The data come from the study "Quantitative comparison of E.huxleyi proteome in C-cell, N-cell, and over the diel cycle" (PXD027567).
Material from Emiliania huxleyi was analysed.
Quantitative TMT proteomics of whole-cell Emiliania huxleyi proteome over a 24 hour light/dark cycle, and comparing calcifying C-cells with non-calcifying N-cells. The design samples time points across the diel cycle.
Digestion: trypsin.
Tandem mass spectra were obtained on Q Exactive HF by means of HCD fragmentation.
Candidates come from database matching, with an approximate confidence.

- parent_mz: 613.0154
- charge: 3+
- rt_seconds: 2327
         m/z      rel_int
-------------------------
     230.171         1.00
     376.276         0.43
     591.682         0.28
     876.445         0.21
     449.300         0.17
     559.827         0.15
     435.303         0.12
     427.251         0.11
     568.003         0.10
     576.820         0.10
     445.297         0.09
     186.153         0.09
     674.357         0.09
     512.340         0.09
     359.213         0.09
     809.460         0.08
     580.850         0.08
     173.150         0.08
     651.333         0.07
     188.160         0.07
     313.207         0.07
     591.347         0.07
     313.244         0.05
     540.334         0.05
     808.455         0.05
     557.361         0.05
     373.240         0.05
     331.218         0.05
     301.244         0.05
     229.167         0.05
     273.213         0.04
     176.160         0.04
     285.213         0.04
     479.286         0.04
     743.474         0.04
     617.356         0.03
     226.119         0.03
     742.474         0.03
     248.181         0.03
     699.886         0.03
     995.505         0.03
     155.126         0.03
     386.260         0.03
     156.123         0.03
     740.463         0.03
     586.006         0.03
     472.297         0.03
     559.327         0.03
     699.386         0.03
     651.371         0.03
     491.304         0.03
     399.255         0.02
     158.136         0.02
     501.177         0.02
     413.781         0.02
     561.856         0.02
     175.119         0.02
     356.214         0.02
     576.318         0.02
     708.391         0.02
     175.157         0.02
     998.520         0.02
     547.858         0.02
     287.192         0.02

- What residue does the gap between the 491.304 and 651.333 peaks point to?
  The interval measures 160.029 and matches cysteine (C) with carbamidomethylation, residue mass 160.031.

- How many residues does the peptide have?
  Residue count: 9.

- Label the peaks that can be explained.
  376.276 is y1 +K(+229.16), 491.304 is y2 +D, 651.333 is y3 +C(+57.02), 876.445 is y5 +PQ, 617.356 is y6++ +K(+229.16), 427.251 is b2-CH4SO, 540.334 is b3-CH4SO, 472.297 is b4-H2O++, 591.682 is parent-CH4SO+++, 230.171 is tag ion

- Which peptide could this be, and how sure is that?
  (+229.16)-M(+15.99)NIK(+229.16)PQC(+57.02)DK(+229.16) (prob. 0.99)

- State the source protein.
  Adenosylhomocysteinase (EHUX00137_LOCUS45828, A0A6V2YQE6), residues 391 to 399; it is shared, with other genes numbering 2.

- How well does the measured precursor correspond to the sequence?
  The error is +2.0 ppm, given a calculated m/z of 613.0141.